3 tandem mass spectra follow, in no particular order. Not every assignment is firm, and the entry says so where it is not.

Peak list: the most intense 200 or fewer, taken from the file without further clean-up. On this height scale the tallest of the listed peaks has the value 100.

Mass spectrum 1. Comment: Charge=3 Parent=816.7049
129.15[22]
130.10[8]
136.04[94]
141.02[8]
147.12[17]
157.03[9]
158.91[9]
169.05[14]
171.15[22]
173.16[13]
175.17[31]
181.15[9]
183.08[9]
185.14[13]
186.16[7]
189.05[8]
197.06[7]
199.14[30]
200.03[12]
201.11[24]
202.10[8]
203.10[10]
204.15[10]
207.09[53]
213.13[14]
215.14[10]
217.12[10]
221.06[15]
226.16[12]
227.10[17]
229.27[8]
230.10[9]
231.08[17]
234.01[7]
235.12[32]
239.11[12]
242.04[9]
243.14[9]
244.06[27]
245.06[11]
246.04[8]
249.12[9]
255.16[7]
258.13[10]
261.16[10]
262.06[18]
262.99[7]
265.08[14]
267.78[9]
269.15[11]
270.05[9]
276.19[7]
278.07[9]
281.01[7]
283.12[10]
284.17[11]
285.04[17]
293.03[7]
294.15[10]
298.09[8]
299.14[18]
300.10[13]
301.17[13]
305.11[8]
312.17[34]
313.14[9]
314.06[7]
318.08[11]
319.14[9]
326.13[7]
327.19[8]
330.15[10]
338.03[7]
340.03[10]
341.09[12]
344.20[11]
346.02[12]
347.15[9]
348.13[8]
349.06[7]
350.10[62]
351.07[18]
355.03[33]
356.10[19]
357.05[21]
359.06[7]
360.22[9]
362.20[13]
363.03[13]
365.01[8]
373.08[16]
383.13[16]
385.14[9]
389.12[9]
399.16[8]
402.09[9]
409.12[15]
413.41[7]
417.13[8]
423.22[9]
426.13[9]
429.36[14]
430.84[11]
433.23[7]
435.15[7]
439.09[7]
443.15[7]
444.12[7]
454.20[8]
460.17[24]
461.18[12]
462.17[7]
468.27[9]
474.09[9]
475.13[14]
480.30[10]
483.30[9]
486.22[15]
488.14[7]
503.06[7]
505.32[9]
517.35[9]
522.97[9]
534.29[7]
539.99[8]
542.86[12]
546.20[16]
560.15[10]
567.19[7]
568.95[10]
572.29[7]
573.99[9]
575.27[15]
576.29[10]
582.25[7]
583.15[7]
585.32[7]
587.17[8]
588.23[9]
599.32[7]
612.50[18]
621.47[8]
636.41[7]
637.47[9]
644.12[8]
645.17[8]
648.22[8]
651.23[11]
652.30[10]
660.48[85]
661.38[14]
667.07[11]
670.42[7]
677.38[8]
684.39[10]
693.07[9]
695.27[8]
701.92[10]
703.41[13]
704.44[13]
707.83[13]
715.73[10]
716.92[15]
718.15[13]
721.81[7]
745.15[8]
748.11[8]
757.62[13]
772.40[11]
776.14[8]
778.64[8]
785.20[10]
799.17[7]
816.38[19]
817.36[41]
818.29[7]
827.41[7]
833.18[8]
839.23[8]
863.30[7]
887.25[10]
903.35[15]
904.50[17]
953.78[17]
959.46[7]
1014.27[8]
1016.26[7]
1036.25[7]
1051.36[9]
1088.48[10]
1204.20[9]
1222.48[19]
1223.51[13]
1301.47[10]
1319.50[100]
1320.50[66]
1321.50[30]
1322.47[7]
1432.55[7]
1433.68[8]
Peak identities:
ion	m/z
y12+	1319.50
immonium Y	136.04
y12++	660.48
y12+ 13C	1320.50
b3+	350.10
a2+	207.09
b2+	235.12
y1+	175.17
y4+	460.17
y11+	1222.48
b3+ 13C	351.07
b5-H3PO4+	546.20
y13++	716.92
y5+	575.27
y8+	903.35
y6+	703.41
y11+ 13C	1223.51
b20-H3PO4++	1088.48
b5+	644.12
y13+ 13C	1433.68
y3+	359.06
y13+	1432.55
b8+	1016.26
Candidates:
- YADLT(ph)EDQLPSCESLKDTIAR (98%)

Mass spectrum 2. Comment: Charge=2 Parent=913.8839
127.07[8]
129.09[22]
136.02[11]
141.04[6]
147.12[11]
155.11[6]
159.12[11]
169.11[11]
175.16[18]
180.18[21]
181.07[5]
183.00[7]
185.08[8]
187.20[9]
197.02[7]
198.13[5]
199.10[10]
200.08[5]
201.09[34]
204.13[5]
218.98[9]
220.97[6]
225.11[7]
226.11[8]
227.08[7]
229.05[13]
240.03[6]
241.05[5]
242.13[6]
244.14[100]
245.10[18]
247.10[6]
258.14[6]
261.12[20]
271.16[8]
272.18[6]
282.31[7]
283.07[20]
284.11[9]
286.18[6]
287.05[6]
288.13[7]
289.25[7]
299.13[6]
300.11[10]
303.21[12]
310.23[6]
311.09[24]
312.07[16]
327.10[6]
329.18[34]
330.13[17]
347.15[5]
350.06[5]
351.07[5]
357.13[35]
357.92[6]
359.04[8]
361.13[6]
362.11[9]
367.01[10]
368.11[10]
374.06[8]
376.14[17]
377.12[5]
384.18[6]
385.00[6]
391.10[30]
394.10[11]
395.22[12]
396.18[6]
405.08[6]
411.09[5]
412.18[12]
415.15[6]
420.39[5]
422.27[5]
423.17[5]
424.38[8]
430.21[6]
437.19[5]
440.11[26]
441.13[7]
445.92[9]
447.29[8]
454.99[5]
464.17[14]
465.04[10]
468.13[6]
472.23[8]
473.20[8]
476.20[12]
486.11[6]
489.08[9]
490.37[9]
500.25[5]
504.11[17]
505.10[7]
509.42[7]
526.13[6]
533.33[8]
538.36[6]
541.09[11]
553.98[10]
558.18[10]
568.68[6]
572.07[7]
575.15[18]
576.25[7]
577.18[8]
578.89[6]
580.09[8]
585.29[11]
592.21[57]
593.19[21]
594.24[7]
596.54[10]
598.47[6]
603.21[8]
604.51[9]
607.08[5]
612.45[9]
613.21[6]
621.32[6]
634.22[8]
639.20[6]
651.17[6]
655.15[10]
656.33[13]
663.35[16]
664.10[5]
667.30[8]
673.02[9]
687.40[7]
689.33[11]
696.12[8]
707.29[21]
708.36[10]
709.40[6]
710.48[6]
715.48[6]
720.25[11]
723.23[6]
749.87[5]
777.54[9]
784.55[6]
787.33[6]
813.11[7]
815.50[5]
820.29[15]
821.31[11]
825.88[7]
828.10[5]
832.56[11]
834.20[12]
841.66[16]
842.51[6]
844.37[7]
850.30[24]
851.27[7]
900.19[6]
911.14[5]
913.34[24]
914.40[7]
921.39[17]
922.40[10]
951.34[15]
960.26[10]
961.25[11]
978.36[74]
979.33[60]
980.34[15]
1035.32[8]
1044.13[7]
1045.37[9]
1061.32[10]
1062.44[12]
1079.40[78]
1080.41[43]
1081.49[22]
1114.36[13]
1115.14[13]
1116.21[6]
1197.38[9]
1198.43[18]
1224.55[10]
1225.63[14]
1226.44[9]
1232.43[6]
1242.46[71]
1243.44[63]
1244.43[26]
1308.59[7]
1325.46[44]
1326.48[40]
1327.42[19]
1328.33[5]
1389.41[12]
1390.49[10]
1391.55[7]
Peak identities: none made
Candidates: no peptide assigned

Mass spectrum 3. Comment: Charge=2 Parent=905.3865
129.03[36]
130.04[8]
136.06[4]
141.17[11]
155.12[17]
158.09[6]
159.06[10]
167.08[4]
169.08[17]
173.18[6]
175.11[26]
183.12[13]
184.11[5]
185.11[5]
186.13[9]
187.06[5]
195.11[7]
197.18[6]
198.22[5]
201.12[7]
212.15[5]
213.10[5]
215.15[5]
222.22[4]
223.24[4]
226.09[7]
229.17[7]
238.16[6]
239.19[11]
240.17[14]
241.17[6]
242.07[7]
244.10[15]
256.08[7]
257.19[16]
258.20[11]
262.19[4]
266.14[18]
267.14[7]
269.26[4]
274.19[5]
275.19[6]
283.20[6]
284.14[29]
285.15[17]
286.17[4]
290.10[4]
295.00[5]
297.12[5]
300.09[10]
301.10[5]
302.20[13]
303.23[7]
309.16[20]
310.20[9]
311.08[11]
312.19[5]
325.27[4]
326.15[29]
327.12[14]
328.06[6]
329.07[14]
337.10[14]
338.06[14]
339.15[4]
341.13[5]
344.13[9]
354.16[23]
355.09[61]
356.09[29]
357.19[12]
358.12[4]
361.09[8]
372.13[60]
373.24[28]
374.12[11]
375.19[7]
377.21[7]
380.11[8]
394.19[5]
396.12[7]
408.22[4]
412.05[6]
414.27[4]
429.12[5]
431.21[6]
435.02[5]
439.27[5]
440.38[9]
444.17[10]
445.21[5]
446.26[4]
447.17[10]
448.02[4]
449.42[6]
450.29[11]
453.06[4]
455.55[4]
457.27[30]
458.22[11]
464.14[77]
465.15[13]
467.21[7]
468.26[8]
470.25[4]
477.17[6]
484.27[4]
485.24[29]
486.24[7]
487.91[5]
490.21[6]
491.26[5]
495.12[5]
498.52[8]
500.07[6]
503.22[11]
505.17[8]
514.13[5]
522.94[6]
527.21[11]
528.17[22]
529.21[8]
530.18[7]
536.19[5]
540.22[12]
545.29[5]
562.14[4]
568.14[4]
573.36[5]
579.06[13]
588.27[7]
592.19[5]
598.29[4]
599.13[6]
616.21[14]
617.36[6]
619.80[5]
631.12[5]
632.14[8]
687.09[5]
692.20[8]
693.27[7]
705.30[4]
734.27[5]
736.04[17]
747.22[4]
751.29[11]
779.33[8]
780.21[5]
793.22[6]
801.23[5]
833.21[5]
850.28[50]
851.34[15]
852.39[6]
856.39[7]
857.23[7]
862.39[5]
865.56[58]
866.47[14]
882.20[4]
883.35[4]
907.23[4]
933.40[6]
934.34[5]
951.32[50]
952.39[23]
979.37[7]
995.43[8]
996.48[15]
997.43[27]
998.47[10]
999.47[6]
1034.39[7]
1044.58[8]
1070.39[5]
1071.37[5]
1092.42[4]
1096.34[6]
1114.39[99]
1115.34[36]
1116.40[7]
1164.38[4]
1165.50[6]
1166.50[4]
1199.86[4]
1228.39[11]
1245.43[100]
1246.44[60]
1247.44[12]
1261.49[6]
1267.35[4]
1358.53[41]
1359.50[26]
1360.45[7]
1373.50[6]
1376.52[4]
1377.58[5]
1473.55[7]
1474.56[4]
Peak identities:
ion	m/z
y3+	464.14
b4-NH3+	355.09
b4+	372.13
y7+	850.28
a5+	457.27
b5+	485.24
y1+	175.11
b4-H2O+	354.16
b2-NH3+	169.08
b3+	257.19
y7+ 13C	851.34
b6+	616.21
b3-NH3+	240.17
y4+	579.06
y3+ 13C	465.15
b3-H2O+	239.19
a7+	751.29
immonium W	159.06
y3-NH3+	447.17
a4+ or y2-NH3+	344.13
b2+	186.13
y5+	692.20
b5-NH3+	468.26
b7+	779.33
y2+	361.09
a6+	588.27
b5+ 13C	486.24
a3+	229.17
y8-H3PO4+	933.40
b6+ 13C	617.36
y9-H3PO4+	1096.34
y6+	793.22
b8-H3PO4+	862.39
b7+ 13C	780.21
y4-NH3+	562.14
b6-H2O+	598.29
immonium Y	136.06
Candidates:
- KGADIMYT(ph)GTLDCWR (60%)
- KGADIMY(ph)TGTLDCWR (35%)

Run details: The sample is from Mus musculus. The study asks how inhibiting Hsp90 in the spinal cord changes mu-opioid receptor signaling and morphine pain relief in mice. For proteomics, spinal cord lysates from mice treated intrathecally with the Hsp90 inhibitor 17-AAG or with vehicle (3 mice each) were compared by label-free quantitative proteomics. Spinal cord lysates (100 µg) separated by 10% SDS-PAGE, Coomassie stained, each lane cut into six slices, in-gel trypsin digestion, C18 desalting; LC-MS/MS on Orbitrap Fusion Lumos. Which instrument? Orbitrap Fusion Lumos. Fragment tolerance: 0.5 m/z.